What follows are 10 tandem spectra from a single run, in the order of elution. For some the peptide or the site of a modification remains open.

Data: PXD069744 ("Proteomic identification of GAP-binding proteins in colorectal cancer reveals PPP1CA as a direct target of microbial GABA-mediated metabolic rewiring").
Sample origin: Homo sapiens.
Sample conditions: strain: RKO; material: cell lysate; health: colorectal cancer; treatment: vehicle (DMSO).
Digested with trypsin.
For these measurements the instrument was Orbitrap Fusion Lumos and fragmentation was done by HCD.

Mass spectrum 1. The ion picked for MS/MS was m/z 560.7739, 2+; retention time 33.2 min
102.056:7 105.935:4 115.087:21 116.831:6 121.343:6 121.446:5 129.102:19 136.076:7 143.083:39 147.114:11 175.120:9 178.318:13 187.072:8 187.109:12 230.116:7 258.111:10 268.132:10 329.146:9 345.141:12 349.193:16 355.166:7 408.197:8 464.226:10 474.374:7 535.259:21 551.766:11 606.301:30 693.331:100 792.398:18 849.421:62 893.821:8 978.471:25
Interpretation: AAEGVSAADMAK (prob. 0.99)
Error: +9.1 ppm; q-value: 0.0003; Protein match: RNA-binding protein 28 (RBM28, Q9NW13); Residues: 454-465
Peak identities:
* 147.114 = y1
* 349.193 = y3
* 464.226 = y4
* 535.259 = y5
* 606.301 = y6
* 693.331 = y7
* 792.398 = y8
* 849.421 = y9
* 978.471 = y10
* 143.083 = b2
* 329.146 = b4
* 129.102 = y1-H2O
* 115.087 = a2
* 551.766 = precursor-H2O²⁺
* 187.072 = int EG
* 187.109 = int VS
* 230.116 = int SAA
* 258.111 = int AEG
* 345.141 = int SAAD
* 102.056 = imm(E)

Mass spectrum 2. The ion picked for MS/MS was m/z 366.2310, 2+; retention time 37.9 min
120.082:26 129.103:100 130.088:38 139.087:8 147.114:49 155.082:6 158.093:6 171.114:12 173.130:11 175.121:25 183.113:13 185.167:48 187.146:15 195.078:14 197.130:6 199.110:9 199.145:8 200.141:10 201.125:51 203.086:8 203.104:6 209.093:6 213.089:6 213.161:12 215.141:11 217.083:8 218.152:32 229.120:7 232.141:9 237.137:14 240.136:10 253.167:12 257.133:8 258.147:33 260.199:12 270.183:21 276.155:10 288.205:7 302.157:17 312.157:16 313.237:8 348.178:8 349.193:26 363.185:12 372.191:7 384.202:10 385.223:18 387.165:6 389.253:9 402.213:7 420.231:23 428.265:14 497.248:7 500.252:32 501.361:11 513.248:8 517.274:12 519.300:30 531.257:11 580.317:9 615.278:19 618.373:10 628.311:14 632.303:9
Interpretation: IVVAMAK (prob. 0.95)
Error: +8.6 ppm; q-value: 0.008; Protein match: Enoyl-CoA hydratase, mitochondrial (ECHS1, P30084); Residues: 235-241
Peak identities:
* 147.114 = y1
* 218.152 = y2
* 349.193 = y3
* 420.231 = y4
* 519.300 = y5
* 618.373 = y6
* 213.161 = b2
* 129.103 = y1-H2O
* 130.088 = y1-NH3
* 200.141 = y2-H2O
* 201.125 = y2-NH3
* 185.167 = a2
* 270.183 = int VVA
* 302.157 = int VAM

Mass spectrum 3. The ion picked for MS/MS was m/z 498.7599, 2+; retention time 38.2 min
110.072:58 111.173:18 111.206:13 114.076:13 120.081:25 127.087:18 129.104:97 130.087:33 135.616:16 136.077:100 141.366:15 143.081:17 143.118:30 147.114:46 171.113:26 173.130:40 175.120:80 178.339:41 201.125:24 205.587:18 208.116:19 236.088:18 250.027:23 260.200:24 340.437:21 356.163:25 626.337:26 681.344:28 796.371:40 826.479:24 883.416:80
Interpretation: unassigned

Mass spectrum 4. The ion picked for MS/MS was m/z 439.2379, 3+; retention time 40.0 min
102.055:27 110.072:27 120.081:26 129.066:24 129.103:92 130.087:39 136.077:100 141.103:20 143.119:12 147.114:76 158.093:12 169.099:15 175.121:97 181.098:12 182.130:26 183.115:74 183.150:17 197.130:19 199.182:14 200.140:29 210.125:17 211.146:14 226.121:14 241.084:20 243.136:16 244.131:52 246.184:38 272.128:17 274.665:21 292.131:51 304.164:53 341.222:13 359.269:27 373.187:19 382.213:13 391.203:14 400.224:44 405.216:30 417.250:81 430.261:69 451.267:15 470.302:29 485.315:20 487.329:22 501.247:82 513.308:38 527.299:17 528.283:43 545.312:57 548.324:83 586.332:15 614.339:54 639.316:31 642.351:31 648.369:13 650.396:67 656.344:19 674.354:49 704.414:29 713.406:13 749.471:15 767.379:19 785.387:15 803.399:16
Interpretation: KDGVLEEQIER (prob. 0.99)
Error: +10.6 ppm; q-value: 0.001; Protein match: Nuclear cap-binding protein subunit 1 (NCBP1, Q09161); Residues: 684-694
Peak identities:
* 175.121 = y1
* 304.164 = y2
* 417.250 = y3
* 545.312 = y4
* 674.354 = y5
* 803.399 = y6
* 244.131 = b2
* 400.224 = b4
* 513.308 = b5
* 642.351 = b6
* 158.093 = y1-NH3
* 527.299 = y4-H2O
* 528.283 = y4-NH3
* 656.344 = y5-H2O
* 785.387 = y6-H2O
* 226.121 = b2-H2O
* 382.213 = b4-H2O
* 485.315 = a5
* 272.128 = int DGV
* 102.055 = imm(E)

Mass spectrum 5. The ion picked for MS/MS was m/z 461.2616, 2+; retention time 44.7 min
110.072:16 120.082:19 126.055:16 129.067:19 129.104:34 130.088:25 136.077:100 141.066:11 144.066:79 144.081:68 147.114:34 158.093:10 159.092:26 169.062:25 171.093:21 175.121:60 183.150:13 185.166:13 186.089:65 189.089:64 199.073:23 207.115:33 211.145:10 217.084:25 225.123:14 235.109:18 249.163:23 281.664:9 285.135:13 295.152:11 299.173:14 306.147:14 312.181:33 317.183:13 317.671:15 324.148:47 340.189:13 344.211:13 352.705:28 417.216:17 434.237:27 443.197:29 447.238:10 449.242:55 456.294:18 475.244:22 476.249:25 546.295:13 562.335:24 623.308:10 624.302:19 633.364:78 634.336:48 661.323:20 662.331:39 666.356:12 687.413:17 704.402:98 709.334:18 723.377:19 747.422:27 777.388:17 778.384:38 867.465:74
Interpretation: KTSDMVLK (prob. 0.45)
Peak identities:
* 147.114 = y1
* 317.183 = b3
* 662.331 = b6
* 129.104 = y1-H2O
* 130.088 = y1-NH3
* 299.173 = b3-H2O

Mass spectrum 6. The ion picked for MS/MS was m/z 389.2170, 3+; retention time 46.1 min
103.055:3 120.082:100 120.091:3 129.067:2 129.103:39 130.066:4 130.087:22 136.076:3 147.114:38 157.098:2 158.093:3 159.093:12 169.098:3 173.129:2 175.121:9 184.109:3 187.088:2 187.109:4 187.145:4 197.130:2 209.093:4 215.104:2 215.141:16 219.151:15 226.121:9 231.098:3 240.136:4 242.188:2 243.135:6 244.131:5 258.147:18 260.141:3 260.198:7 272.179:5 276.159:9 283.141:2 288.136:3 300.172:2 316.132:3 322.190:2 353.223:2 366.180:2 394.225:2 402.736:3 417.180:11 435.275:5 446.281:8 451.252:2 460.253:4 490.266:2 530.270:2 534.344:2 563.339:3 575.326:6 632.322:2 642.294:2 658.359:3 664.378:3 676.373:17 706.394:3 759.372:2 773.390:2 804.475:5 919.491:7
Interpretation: FVDKTEWIK (prob. 0.99)
Error: +9.6 ppm; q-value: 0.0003; Protein match: Proteasome adapter and scaffold protein ECM29 (ECPAS, Q5VYK3); Residues: 691-699
Peak identities:
* 147.114 = y1
* 260.198 = y2
* 446.281 = y3
* 575.326 = y4
* 676.373 = y5
* 804.475 = y6
* 402.736 = y6²⁺
* 919.491 = y7
* 460.253 = y7²⁺
* 490.266 = b4
* 129.103 = y1-H2O
* 130.087 = y1-NH3
* 242.188 = y2-H2O
* 658.359 = y5-H2O
* 394.225 = y6-NH3²⁺
* 451.252 = y7-H2O²⁺
* 219.151 = a2
* 187.109 = int VD-CO
* 215.104 = int VD
* 231.098 = int TE
* 244.131 = int DK
* 272.179 = int WI-CO
* 288.136 = int EW-CO
* 300.172 = int WI
* 316.132 = int EW
* 417.180 = int TEW
* 120.082 = imm(F)
* 159.093 = imm(W)

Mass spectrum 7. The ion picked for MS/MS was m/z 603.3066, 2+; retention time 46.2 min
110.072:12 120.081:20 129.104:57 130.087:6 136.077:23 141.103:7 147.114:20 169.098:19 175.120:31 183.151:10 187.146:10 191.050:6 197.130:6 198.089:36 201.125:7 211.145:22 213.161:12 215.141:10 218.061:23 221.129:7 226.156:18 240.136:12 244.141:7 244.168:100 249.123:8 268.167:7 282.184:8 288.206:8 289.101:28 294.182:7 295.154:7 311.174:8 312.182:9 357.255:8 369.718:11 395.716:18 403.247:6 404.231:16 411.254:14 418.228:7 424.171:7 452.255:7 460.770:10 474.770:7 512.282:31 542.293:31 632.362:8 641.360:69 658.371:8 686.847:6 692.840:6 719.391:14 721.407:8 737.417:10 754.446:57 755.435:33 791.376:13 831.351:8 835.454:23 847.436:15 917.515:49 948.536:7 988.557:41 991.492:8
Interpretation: GC(+57.02)AYIVMVHR (prob. 0.99)
Error: +11.7 ppm; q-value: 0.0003; Protein match: SR-related and CTD-associated factor 4 (SCAF4, O95104); Residues: 544-553
Peak identities:
* 175.120 = y1
* 312.182 = y2
* 411.254 = y3
* 542.293 = y4
* 641.360 = y5
* 754.446 = y6
* 917.515 = y7
* 988.557 = y8
* 218.061 = b2
* 289.101 = b3
* 295.154 = y2-NH3
* 737.417 = y6-NH3
* 110.072 = imm(H)
* 136.077 = imm(Y)

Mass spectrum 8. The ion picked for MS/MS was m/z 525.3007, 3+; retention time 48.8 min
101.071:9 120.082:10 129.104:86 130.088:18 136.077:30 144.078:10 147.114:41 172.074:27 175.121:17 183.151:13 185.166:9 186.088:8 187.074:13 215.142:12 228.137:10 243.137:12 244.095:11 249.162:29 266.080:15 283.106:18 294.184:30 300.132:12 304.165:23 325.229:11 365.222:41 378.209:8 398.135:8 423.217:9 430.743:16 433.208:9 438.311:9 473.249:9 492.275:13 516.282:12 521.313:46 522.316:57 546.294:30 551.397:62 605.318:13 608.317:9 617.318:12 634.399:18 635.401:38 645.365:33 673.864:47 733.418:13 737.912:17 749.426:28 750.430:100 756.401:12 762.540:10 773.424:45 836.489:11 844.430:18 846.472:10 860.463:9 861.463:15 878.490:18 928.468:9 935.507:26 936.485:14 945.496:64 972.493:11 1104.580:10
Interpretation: no reliable match

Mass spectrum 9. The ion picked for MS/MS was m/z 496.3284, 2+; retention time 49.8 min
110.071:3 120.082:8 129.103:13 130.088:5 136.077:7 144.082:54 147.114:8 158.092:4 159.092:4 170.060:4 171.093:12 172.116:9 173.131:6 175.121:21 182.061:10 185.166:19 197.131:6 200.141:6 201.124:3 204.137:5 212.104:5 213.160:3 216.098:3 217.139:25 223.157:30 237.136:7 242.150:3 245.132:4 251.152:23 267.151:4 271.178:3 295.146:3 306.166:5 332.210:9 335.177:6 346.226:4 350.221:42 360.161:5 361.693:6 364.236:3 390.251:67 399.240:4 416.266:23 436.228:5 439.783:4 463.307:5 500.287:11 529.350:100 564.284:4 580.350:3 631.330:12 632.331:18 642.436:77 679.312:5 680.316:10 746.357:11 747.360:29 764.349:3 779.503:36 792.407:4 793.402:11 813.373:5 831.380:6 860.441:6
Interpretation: LVHIIGALR (prob. 0.99)
Error: +8.5 ppm; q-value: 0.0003; Protein match: Transmembrane protein 43 (TMEM43, Q9BTV4); Residues: 88-96
Peak identities:
* 175.121 = y1
* 416.266 = y4
* 529.350 = y5
* 642.436 = y6
* 779.503 = y7
* 390.251 = y7²⁺
* 439.783 = y8²⁺
* 213.160 = b2
* 350.221 = b3
* 463.307 = b4
* 158.092 = y1-NH3
* 271.178 = y2-NH3
* 399.240 = y4-NH3
* 332.210 = b3-H2O
* 185.166 = a2
* 223.157 = int HI-CO
* 237.136 = int VH
* 242.150 = int IGA
* 251.152 = int HI
* 364.236 = int HII
* 110.071 = imm(H)

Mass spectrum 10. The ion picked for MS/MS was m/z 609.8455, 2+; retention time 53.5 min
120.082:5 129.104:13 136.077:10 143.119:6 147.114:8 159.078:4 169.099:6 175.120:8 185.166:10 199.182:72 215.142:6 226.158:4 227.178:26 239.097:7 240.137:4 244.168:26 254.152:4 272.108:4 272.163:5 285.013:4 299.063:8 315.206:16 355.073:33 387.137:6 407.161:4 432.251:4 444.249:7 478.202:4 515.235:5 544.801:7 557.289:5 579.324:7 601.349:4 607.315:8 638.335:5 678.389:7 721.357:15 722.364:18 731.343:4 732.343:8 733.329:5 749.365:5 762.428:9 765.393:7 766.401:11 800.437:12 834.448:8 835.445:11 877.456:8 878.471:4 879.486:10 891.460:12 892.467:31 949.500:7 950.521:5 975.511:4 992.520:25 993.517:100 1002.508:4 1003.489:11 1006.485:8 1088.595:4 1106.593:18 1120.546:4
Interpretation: ILTGLNYEAPK (prob. 0.99)
Error: +8.9 ppm; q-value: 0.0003; Protein match: Sterol-4-alpha-carboxylate 3-dehydrogenase, decarboxylating (NSDHL, Q15738); Residues: 282-292
Peak identities:
* 147.114 = y1
* 244.168 = y2
* 315.206 = y3
* 444.249 = y4
* 607.315 = y5
* 721.357 = y6
* 834.448 = y7
* 891.460 = y8
* 992.520 = y9
* 227.178 = b2
* 975.511 = b9
* 129.104 = y1-H2O
* 226.158 = y2-H2O
* 199.182 = a2
* 254.152 = int LTG-H2O
* 272.163 = int LTG
* 407.161 = int NYE
* 136.077 = imm(Y)